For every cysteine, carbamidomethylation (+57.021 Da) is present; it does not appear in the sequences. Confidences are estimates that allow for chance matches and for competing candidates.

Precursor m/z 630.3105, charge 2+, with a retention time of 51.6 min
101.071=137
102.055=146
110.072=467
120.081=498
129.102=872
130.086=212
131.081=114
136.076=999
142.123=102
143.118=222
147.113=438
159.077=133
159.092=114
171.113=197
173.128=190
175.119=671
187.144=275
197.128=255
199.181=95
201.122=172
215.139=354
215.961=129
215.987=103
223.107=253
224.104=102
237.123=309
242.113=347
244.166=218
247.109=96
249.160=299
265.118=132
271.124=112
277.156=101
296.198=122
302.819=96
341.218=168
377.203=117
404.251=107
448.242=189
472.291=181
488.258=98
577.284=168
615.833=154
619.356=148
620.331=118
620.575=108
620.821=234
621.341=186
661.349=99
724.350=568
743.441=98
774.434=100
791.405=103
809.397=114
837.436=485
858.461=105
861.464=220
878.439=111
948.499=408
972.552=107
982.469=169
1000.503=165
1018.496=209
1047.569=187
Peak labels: 147.113 is y1+, 377.203 is y3+, 448.242 is y4+, 577.284 is y5+, 724.350 is y6+, 837.436 is y7+, 1000.503 is y8+, 159.077 is b2+, 129.102 is y1-H2O+, 130.086 is y1-NH3+, 242.113 is b3-H2O+, 131.081 is a2+, 102.055 is E immonium, 120.081 is F immonium, 136.076 is Y immonium
ID: ASTYLFEATEK (prob. 99%)
Mods: none
Molecular formula: C57H86N12O20
Calculated monoisotopic mass: 1258.6081 Da
Mass error: -1.3 ppm
Bond coverage: 8 of 10
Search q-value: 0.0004
Residues the ladder does not order: A1-S2, T9-E10

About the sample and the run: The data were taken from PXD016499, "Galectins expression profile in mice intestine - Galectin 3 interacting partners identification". The sample comes from Mus musculus. Sample conditions: strain: C57BL/6; material: jejunum enterocytes. The sample was digested using trypsin. Fragmentation method: HCD.